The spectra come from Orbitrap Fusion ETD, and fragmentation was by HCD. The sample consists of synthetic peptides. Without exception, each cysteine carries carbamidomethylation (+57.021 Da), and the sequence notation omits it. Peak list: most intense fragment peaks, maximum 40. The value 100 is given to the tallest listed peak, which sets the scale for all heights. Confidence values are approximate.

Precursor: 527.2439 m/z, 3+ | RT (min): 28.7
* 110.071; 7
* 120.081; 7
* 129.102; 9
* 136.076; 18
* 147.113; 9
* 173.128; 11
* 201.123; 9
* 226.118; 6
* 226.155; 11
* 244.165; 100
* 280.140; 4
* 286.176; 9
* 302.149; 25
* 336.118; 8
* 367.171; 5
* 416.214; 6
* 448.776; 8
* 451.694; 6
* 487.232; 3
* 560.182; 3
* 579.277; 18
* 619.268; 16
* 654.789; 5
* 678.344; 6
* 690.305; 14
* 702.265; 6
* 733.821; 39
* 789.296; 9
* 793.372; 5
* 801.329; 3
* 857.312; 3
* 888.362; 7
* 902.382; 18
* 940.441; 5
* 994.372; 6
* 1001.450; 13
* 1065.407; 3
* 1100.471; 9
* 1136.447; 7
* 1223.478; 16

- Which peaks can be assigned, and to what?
  110.071 Imm-H; 120.081 Imm-F; 129.102 y1-H2O; 136.076 Imm-Y; 147.113 y1; 173.128 a2; 201.123 b2; 226.155 y2-H2O; 244.165 y2; 280.140 internal AAH; 336.118 internal YGD; 367.171 internal SAAH; 416.214 y4; 451.694 b8 2+; 579.277 y5; 619.268 y10 2+; 654.789 y11 2+; 678.344 y6; 690.305 y12 2+; 733.821 y13 2+; 793.372 y7; 902.382 b8; 940.441 y8; 1001.450 b9; 1100.471 y9

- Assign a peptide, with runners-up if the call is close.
  LSAAHCFDVYGDPK (prob. 0.99)